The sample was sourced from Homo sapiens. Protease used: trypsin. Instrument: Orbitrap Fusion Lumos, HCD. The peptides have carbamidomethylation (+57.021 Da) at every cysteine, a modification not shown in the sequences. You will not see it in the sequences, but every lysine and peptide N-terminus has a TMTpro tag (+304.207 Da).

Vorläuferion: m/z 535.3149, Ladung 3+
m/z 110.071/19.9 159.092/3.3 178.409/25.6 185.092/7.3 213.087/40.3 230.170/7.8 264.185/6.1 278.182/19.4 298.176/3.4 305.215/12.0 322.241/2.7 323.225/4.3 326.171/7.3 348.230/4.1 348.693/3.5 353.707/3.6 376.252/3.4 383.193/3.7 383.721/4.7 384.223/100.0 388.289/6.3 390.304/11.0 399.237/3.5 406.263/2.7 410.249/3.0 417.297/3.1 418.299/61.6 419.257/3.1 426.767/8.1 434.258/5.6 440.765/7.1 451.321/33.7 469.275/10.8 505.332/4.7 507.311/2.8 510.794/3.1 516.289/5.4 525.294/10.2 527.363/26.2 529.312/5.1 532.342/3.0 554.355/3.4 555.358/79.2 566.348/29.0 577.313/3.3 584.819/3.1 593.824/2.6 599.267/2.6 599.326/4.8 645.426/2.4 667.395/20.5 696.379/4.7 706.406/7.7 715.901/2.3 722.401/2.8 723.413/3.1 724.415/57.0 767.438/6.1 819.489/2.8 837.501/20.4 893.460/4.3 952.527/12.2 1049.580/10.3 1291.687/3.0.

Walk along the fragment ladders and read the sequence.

A precursor at m/z 535.3149 with charge 3+ means a neutral mass of 1602.923 Da.

Start at 19.018 (water plus a proton) and follow the y series from the C-terminus:
y1 451.321: +432.303 = K(+304.21)
y2 566.348: +115.027 = D
y3 667.395: +101.047 = T
y4 724.415: +57.020 = G
y5 837.501: +113.086 = L/I
y6 952.527: +115.026 = D
y7 1049.580: +97.053 = P
Subtract the last y ion from the whole peptide (MH+): 554.35 = perhaps H + L/I, after taking off the terminal +304.21 (order unknown)

b series, N-terminal end first, starting from the mass of a proton (1.007):
b1 418.299: +417.292 = L/I with the terminal +304.21
b2 555.358: +137.059 = H
b4 767.438: +212.080 = perhaps D + P (order unknown)

The peptide LHPDLGTDK is the match, with a theoretical mass of 1602.923 Da. Note that the steps do not separate L from I.

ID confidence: 0.99
Peak identities: imm. H at 110.071 | PD-CO internal at 185.092 | PD internal at 213.087 | b2++ at 278.182 | tag ion at 305.215 | PDL internal at 326.171 | y4-H2O++ at 353.707 | PDLG internal at 383.193 | b4++ at 384.223 | a1+ at 390.304 | y5-H2O++ at 410.249 | b1+ at 418.299 | y5++ at 419.257 | b5++ at 440.765 | y1+ at 451.321 | b6++ at 469.275 | b7-H2O++ at 510.794 | y7-H2O++ at 516.289 | y7++ at 525.294 | a2+ at 527.363 | parent-H2O+++ at 529.312 | b2+ at 555.358 | y2+ at 566.348 | b8++ at 577.313 | y8-H2O++ at 584.819 | y8++ at 593.824 | PDLGTD internal at 599.267 | y3+ at 667.395 | y4-H2O+ at 706.406 | y4+ at 724.415 | b4+ at 767.438 | y5-H2O+ at 819.489 | y5+ at 837.501 | y6+ at 952.527 | y7+ at 1049.580